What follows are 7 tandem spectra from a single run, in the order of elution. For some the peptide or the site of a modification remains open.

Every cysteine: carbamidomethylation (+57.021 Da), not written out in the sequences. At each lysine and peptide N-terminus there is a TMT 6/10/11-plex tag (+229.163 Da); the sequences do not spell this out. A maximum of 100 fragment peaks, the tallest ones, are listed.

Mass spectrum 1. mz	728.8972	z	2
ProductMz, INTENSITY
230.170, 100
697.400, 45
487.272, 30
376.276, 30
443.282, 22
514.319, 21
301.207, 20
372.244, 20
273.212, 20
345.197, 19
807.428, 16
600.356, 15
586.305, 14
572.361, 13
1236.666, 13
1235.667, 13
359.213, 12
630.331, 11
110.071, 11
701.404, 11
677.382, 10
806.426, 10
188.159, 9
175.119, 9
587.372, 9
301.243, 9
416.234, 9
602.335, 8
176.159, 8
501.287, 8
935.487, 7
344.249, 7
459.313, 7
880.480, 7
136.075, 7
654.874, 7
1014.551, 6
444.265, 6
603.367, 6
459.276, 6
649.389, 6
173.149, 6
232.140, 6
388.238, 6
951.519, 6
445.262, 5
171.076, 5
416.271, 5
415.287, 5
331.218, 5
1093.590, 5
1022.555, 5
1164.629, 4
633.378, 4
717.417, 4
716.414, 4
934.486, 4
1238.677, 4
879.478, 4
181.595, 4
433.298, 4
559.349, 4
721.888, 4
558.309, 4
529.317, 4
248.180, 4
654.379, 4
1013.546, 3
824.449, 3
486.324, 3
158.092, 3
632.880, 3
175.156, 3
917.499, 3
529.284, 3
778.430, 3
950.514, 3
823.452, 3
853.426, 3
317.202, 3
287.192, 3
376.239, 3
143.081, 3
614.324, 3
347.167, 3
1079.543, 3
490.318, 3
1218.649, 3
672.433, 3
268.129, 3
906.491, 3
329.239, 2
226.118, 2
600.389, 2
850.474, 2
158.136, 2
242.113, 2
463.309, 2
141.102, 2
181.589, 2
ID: AAAAYEQM(+15.99)K
Certainty: 99%
PTMs: oxidation on M8; Calculated mass: 1455.7797 Da; Matched intensity: 39%; Backbone bonds with an ion: 8 of 8; Precursor neutral mass: 1455.780 Da
Ion assignments:
mz,ion
376.276,y(1)+
301.207,b(1)+
372.244,b(2)+
443.282,b(3)+
514.319,b(4)+
677.382,b(5)+
806.426,b(6)+
934.486,b(7)+
459.313,y(2)-CH4SO+
587.372,y(3)-CH4SO+
716.414,y(4)-CH4SO+
879.478,y(5)-CH4SO+
950.514,y(6)-CH4SO+
273.212,a(1)+
344.249,a(2)+
415.287,a(3)+
486.324,a(4)+
649.389,a(5)+
778.430,a(6)+
906.491,a(7)+
136.075,imm. Y
230.170,cleaved tag

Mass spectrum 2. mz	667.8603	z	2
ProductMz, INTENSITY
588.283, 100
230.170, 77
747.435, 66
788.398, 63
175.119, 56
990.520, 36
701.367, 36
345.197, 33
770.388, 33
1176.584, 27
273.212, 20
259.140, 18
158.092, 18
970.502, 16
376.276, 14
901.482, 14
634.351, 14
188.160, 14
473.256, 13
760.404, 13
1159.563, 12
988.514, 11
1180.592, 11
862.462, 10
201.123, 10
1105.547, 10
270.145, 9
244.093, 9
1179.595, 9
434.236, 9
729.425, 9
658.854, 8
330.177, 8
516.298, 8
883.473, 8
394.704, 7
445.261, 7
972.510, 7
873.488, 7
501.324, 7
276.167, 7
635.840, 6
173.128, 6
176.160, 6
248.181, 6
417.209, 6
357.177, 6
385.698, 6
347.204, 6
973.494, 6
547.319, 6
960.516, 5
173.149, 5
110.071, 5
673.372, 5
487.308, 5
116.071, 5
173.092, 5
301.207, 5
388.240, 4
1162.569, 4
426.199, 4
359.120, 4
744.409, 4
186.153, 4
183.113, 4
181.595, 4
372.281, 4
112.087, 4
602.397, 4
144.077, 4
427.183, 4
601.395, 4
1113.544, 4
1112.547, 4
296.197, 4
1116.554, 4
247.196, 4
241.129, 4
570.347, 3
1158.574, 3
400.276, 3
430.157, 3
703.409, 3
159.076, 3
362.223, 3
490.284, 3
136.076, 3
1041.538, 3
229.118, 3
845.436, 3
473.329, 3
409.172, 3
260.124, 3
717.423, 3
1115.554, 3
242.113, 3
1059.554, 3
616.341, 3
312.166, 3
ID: DQDLSLSATR
Certainty: 99%
PTMs: only the fixed ones; Calculated mass: 1333.7040 Da; Matched intensity: 72%; Backbone bonds with an ion: 9 of 9; Precursor neutral mass: 1333.706 Da
Ion assignments:
mz,ion
175.119,y(1)+
276.167,y(2)+
347.204,y(3)+
434.236,y(4)+
547.319,y(5)+
634.351,y(6)+
747.435,y(7)+
862.462,y(8)+
990.520,y(9)+
345.197,b(1)+
473.256,b(2)+
588.283,b(3)+
701.367,b(4)+
788.398,b(5)+
901.482,b(6)+
988.514,b(7)+
1059.554,b(8)+
158.092,y(1)-NH3+
259.140,y(2)-NH3+
330.177,y(3)-NH3+
417.209,y(4)-NH3+
616.341,y(6)-H2O+
729.425,y(7)-H2O+
845.436,y(8)-NH3+
972.510,y(9)-H2O+
973.494,y(9)-NH3+
770.388,b(5)-H2O+
883.473,b(6)-H2O+
970.502,b(7)-H2O+
1041.538,b(8)-H2O+
445.261,a(2)+
673.372,a(4)+
760.404,a(5)+
873.488,a(6)+
960.516,a(7)+
658.854,parent-H2O++
159.076,int SA
173.092,int AT
173.128,int LS-CO
183.113,int LS-H2O
201.123,int LS
229.118,int DL
242.113,int SAT-H2O
244.093,int QD
260.124,int SAT
357.177,int QDL
112.087,imm. R-NH3
230.170,cleaved tag

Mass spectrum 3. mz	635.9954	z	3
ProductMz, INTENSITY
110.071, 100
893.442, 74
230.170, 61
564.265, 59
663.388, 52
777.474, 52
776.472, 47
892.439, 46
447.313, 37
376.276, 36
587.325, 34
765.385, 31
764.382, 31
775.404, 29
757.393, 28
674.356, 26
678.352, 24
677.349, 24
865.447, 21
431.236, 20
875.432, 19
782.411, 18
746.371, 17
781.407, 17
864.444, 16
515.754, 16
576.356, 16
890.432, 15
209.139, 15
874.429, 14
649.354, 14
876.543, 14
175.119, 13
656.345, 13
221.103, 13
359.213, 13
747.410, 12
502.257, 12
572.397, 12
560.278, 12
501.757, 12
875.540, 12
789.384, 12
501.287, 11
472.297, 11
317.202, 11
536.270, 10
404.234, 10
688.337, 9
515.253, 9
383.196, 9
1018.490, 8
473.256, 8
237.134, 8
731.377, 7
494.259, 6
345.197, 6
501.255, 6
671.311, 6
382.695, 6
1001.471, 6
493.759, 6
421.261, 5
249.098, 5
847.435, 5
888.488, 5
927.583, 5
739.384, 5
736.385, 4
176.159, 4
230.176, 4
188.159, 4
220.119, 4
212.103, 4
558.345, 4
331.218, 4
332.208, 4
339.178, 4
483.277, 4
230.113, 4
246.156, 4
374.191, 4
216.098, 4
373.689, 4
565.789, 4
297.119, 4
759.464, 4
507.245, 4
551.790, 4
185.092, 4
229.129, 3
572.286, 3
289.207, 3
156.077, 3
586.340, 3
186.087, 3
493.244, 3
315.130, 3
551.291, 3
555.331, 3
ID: ELDSTIQTTQEGQAR
Certainty: 99%
PTMs: only the fixed ones; Calculated mass: 1904.9642 Da; Matched intensity: 26%; Backbone bonds with an ion: 13 of 14; Precursor neutral mass: 1904.964 Da
Ion assignments:
mz,ion
175.119,y(1)+
246.156,y(2)+
431.236,y(4)+
560.278,y(5)+
688.337,y(6)+
789.384,y(7)+
890.432,y(8)+
1018.490,y(9)+
359.213,b(1)+
472.297,b(2)+
587.325,b(3)+
674.356,b(4)+
775.404,b(5)+
888.488,b(6)+
229.129,y(2)-NH3+
671.311,y(6)-NH3+
1001.471,y(9)-NH3+
765.385,y(14)-H2O++
656.345,b(4)-H2O+
757.393,b(5)-H2O+
331.218,a(1)+
747.410,a(5)+
297.119,int QEG-H2O
315.130,int QEG
230.170,cleaved tag
Probable second peptide in the scan: SSCISQHVISEAK, charge 3, m/z 635.35; its peaks: y(1)+ 376.276, b(2)+ 404.234, y(2)+ 447.313, b(3)+ 564.265, y(3)+ 576.356, y(4)+ 663.388, b(4)+ 677.349, b(5)+ 764.382, y(5)+ 776.472, y(6)+ 875.540, b(6)+ 892.439

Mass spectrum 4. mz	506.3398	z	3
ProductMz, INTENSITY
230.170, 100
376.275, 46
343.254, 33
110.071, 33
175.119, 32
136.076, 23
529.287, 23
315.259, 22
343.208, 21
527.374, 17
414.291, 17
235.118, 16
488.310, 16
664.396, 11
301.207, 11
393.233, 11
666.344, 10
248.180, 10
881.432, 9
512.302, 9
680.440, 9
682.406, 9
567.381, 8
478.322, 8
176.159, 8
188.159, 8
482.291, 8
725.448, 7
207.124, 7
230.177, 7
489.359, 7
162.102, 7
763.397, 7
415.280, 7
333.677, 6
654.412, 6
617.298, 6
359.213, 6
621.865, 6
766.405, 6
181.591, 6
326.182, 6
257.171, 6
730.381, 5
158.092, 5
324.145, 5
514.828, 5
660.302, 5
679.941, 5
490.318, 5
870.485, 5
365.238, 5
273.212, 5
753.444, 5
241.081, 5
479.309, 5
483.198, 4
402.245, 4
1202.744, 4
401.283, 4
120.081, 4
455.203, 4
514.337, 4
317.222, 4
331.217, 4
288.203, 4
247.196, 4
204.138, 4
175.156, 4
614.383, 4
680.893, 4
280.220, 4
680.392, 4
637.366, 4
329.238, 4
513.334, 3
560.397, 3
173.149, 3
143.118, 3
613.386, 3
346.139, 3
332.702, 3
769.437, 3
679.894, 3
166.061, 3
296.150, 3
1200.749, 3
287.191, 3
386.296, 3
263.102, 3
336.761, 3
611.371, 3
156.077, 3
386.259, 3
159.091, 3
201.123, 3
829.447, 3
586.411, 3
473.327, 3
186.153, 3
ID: KIEQALK
Certainty: 55%
Other contenders: KLEQALK (confidence 35%)
Precursor neutral mass: 1515.998 Da
Ion assignments (top candidate):
mz,ion
376.275,y(1)+
489.359,y(2)+
560.397,y(3)+
415.280,b(3)++
479.309,b(4)++
514.828,b(5)++
230.170,cleaved tag

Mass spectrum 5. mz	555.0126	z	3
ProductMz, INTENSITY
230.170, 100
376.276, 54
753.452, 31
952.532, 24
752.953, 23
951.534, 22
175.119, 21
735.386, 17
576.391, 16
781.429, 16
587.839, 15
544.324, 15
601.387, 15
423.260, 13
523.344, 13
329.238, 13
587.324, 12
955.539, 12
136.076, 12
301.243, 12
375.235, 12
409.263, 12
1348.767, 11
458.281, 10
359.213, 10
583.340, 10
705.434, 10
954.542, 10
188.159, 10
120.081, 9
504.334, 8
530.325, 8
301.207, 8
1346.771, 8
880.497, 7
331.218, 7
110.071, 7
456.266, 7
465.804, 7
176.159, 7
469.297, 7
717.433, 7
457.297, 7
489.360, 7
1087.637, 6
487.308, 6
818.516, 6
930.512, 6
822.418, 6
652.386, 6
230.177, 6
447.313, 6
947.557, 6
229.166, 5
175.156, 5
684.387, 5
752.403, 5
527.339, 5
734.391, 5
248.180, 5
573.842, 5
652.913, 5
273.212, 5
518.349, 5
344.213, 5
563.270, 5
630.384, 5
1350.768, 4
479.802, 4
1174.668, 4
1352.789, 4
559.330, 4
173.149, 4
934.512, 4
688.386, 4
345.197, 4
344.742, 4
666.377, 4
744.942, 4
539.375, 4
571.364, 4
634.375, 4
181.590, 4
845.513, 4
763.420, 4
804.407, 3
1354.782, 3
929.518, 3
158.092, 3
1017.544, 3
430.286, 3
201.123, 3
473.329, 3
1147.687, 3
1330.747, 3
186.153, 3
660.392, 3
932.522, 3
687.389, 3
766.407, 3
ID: EKELESIK
Certainty: 99%
PTMs: only the fixed ones; Calculated mass: 1662.0172 Da; Matched intensity: 32%; Backbone bonds with an ion: 7 of 7; Protein match: Formin-like 3 (FMNL3, A0A0B8S083); Organism: Sus scrofa; Precursor neutral mass: 1662.016 Da
Ion assignments:
mz,ion
376.276,y(1)+
489.360,y(2)+
576.391,y(3)+
705.434,y(4)+
818.516,y(5)+
947.557,y(6)+
652.913,y(7)++
359.213,b(1)+
845.513,b(3)+
423.260,b(3)++
479.802,b(4)++
1087.637,b(5)+
544.324,b(5)++
1174.668,b(6)+
587.839,b(6)++
344.213,y(4)-H2O++
331.218,a(1)+
230.170,cleaved tag
Probable second peptide in the scan: NLYDSIR, charge 2, m/z 555.31; its peaks: y(1)+ 175.119, y(3)+ 375.235, b(2)+ 457.297, b(4)+ 735.386, y(6)+ 766.407, b(5)+ 822.418

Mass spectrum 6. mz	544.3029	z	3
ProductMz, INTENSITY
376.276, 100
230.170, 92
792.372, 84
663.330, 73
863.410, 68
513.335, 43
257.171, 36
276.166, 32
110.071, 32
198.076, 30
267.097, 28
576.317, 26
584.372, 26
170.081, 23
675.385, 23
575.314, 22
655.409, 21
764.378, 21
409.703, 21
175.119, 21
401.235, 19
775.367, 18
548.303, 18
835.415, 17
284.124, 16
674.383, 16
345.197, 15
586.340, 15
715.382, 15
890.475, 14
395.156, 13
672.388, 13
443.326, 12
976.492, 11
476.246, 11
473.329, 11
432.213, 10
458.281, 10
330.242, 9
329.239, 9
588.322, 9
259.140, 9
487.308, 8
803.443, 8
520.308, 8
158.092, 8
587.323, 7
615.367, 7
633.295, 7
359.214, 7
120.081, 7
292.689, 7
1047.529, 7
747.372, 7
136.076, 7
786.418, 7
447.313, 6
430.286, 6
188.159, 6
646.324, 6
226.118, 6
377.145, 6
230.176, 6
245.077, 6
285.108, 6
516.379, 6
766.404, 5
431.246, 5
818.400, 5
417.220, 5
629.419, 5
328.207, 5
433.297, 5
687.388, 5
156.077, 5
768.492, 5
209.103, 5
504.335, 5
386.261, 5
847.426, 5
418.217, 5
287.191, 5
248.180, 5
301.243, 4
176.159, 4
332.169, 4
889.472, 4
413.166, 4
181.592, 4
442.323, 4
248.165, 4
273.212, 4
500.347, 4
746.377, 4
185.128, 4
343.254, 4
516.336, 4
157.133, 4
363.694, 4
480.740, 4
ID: GNFDEALAAHK
Certainty: 99%
PTMs: only the fixed ones; Calculated mass: 1629.8881 Da; Matched intensity: 51%; Backbone bonds with an ion: 10 of 10; Precursor neutral mass: 1629.887 Da
Ion assignments:
mz,ion
376.276,y(1)+
513.335,y(2)+
257.171,y(2)++
584.372,y(3)+
292.689,y(3)++
655.409,y(4)+
328.207,y(4)++
768.492,y(5)+
287.191,b(1)+
401.235,b(2)+
548.303,b(3)+
663.330,b(4)+
792.372,b(5)+
863.410,b(6)+
976.492,b(7)+
1047.529,b(8)+
520.308,a(3)+
764.378,a(5)+
835.415,a(6)+
157.133,int AL-CO
185.128,int AL
209.103,int AH
245.077,int DE
377.145,int NFD
110.071,imm. H
120.081,imm. F
230.170,cleaved tag

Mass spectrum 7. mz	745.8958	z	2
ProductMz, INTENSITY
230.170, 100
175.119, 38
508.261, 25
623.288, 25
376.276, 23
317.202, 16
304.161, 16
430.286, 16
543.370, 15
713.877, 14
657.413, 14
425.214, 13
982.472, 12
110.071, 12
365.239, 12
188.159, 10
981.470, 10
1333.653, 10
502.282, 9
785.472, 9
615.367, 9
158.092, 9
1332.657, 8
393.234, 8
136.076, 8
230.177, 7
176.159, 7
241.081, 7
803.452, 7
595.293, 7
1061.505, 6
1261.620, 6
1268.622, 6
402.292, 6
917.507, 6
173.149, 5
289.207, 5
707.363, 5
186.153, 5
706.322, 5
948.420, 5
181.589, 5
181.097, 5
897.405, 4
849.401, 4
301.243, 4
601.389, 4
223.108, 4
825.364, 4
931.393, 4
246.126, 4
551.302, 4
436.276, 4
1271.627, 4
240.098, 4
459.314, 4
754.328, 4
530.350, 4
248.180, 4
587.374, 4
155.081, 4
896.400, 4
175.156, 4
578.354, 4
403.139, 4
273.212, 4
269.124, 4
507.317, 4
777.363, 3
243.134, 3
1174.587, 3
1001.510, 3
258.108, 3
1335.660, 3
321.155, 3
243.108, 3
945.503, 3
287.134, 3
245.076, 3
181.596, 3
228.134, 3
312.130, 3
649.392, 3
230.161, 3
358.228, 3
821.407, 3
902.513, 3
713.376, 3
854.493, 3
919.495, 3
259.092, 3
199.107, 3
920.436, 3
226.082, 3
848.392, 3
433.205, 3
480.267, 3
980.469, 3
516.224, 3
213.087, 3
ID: SLLNQCIEER
Certainty: 99%
PTMs: only the fixed ones; Calculated mass: 1489.7762 Da; Matched intensity: 39%; Backbone bonds with an ion: 9 of 9; Precursor neutral mass: 1489.777 Da
Ion assignments:
mz,ion
175.119,y(1)+
304.161,y(2)+
433.205,y(3)+
706.322,y(5)+
948.420,y(7)+
1061.505,y(8)+
1174.587,y(9)+
317.202,b(1)+
430.286,b(2)+
543.370,b(3)+
657.413,b(4)+
785.472,b(5)+
945.503,b(6)+
158.092,y(1)-NH3+
287.134,y(2)-NH3+
931.393,y(7)-NH3+
289.207,a(1)+
402.292,a(2)+
917.507,a(6)+
403.139,int NQC
516.224,int LNQC
230.170,cleaved tag

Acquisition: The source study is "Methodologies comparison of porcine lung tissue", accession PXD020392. The sample derives from Sus scrofa domesticus. The study compares lung proteomes of control pigs and pigs that breathed hydrogen sulfide, using this as a test case for MS2, SPS-MS3 and real-time-search MS3 acquisition of TMT-labelled peptides. All conditions are pooled in one TMT 11-plex, so each run holds a mix of control and H2S samples and differs only in acquisition method. Experimental condition: material: lung tissue; tmt mix: control and hydrogen sulfide inhalation lung samples; fraction: fraction 4. Proteolysis: trypsin. Fragmentation was carried out by HCD, with Orbitrap Fusion Lumos as the instrument.